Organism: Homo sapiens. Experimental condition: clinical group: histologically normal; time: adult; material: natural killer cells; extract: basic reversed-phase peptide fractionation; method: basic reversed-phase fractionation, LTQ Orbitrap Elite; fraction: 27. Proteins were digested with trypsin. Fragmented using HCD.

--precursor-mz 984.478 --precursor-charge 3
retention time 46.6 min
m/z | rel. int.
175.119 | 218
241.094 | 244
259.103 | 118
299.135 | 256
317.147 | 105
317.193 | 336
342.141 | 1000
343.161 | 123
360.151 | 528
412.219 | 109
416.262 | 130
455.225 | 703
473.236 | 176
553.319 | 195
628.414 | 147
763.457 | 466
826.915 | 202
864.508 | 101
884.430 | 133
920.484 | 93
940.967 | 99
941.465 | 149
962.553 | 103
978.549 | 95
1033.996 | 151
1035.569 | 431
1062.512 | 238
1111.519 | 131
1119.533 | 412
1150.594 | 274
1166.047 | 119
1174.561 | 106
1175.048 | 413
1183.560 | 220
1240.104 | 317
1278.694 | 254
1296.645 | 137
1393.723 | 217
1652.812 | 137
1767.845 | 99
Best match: (carb)-SQTLIQNGGEIDC(cam)VDKDGNTPLHVAAR (0.99)
Modifications: carbamylation on the N-terminus and carbamidomethylation on C13
Chemical formula: C121H199N39O45S
Calculated mass: 2950.4203 Da
Explained intensity: 87%
Backbone bonds with an ion: 21 of 26
Protein: Serine/threonine-protein phosphatase 6 regulatory ankyrin repeat subunit B (ANKRD44, Q8N8A2)
Residues: 322-348
Taxon: Homo sapiens
Neutral mass: 2950.412 Da
Annotation: 175.119 = y1, 241.094 = b2-H2O, 259.103 = b2, 317.193 = y3, 342.141 = b3-H2O, 360.151 = b3, 416.262 = y4, 455.225 = b4-H2O, 473.236 = b4, 553.319 = y5, 763.457 = y7, 826.915 = y15++, 864.508 = y8, 884.430 = y16++, 940.967 = y17++, 941.465 = y17++ isotope, 978.549 = y9, 1033.996 = y19++, 1035.569 = y10, 1062.512 = y20++, 1119.533 = y21++, 1150.594 = y11, 1174.561 = y22-H2O++, 1175.048 = y22-NH3++, 1183.560 = y22++, 1240.104 = y23++, 1278.694 = y12, 1296.645 = y24++, 1393.723 = y13, 1652.812 = y15, 1767.845 = y16